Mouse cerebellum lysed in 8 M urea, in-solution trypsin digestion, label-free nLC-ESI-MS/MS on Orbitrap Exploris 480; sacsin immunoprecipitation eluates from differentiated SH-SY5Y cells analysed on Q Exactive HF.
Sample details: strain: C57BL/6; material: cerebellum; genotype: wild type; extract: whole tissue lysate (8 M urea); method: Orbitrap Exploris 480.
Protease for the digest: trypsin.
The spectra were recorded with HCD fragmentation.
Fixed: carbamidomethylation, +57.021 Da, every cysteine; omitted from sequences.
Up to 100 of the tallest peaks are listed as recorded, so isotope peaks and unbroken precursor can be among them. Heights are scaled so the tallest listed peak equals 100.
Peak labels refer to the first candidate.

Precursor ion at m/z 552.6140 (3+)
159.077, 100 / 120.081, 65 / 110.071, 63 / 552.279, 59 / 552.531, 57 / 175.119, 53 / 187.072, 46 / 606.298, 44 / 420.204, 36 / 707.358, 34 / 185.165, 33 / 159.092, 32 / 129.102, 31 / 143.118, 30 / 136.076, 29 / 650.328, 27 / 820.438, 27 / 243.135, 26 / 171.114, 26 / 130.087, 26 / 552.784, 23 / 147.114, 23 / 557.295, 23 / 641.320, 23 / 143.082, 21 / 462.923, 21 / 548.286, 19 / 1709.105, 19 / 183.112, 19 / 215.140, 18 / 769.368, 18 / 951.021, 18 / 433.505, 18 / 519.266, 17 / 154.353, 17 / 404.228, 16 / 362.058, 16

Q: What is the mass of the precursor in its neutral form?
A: Using (m/z − 1.00728) × 3, the mass is 1654.820 Da.

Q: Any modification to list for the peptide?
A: No, none.

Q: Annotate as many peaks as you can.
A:
y1 +R: 175.119
y3 +MN: 420.204
y4 +V: 519.266
y5 +S: 606.298
y6 +T: 707.358
y7 +L: 820.438
y10^2 +HGV: 557.295
y11^2 +W: 650.328
b2 +DA: 187.072
y10-H2O^2: 548.286
y11-H2O^2: 641.320
a2: 159.077
internal GL-CO: 143.118
internal GL: 171.114
internal LT: 215.140
immonium H: 110.071
immonium W: 159.092

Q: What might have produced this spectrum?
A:
* DAGLWHGVLTSVMNR 0.99

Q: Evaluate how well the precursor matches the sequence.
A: The mass error is -2.9 ppm, as the calculated m/z is 552.6156.

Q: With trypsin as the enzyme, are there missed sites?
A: Missed sites: 0.

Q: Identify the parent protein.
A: Disco-interacting protein 2 homolog A (DIP2A, Q14689, Homo sapiens), residues 560 to 574; the same sequence is also encoded elsewhere (other genes: 1).

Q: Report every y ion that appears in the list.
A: y1, y3, y4, y5, y6, y7, y10 and y11.